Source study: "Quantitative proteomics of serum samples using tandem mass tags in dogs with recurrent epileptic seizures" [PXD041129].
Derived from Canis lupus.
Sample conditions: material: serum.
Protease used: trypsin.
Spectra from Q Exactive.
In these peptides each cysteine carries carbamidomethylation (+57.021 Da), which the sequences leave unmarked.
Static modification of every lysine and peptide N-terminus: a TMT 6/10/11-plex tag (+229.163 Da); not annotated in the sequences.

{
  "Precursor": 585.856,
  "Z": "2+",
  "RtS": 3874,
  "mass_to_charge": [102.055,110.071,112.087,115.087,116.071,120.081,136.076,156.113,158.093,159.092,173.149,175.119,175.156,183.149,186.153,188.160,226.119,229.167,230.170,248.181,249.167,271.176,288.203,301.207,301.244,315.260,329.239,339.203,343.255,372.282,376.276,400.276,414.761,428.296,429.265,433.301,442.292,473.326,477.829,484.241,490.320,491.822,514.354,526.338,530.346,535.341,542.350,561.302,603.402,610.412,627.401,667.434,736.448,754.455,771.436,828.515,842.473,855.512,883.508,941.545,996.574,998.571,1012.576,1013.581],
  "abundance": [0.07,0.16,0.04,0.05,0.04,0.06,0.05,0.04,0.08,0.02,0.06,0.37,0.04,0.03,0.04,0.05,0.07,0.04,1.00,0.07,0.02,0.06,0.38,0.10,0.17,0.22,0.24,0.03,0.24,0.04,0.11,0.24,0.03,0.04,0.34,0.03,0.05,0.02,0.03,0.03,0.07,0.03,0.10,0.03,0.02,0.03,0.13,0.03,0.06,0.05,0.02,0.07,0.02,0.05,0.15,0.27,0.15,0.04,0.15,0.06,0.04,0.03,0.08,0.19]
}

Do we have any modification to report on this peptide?
No, nothing to report.

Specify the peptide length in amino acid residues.
Residues: 9.

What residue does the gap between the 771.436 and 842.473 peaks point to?
The match is alanine (A): gap 71.037, residue mass 71.037.

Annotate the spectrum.
- 175.119: y1 +R
- 288.203: y2 +L
- 561.302: y5 +GSE
- 771.436: y7 +PL
- 842.473: y8 +A
- 329.239: b1 +V
- 400.276: b2 +A
- 610.412: b4 +PL
- 667.434: b5 +G
- 883.508: b7 +SE
- 158.093: y1-17
- 271.176: y2-17
- 301.244: a1
- 372.282: a2
- 855.512: a7
- 339.203: int(APLG)
- 484.241: int(PLGSE)
- 102.055: Imm-E
- 112.087: Imm-R-17
- 230.170: cleaved tag

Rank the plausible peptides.
#1 VAPLGSELR - 99%

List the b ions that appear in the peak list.
b1, b2, b4, b5 and b7.